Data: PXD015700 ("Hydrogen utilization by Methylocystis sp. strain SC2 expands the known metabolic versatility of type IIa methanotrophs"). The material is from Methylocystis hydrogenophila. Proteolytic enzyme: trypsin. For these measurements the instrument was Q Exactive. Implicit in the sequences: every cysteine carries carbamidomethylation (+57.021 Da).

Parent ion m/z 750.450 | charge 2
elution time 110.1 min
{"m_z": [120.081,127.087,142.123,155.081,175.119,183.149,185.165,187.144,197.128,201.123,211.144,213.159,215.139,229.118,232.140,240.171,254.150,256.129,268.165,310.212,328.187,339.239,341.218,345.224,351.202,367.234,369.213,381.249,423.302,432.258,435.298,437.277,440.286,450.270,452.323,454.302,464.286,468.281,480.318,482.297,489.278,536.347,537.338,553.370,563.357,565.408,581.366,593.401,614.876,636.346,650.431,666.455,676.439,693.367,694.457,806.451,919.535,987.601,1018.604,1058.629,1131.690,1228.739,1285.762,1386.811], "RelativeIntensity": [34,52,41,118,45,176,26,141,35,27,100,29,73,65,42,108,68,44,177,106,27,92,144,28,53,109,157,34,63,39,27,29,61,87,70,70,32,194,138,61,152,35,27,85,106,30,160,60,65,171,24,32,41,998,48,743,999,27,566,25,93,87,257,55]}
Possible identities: {"ITGPIVLIGFGSIGR": "99%"}
Modifications: none
Chemical formula: C70H118N18O18
Calculated mass: 1498.8871 Da
Explained intensity: 84%
Cleavages seen: 14 of 14
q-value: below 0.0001
Peaks accounted for:
ion	m/z
y1	175.119
y2	232.140
y3	345.224
y4	432.258
y5	489.278
y6	636.346
y7	693.367
y8	806.451
y9	919.535
y10	1018.604
y11	1131.690
y12	1228.739
y12(2+)	614.876
y13	1285.762
y14	1386.811
b2	215.139
b4	369.213
b5	482.297
b6	581.366
b2-H2O	197.128
b3-H2O	254.150
b4-H2O	351.202
b5-H2O	464.286
b6-H2O	563.357
b7-H2O	676.439
a2	187.144
a4	341.218
a5	454.302
a6	553.370
int(GP-CO)	127.087
int(GP)	155.081
int(PI-CO)	183.149
int(IV-CO)	185.165
int(SI)	201.123
int(PI)	211.144
int(IV)	213.159
int(TGP)	256.129
int(GPI)	268.165
int(PIV)	310.212
int(GPIV)	367.234
int(PIVLIG)	593.401
F immonium	120.081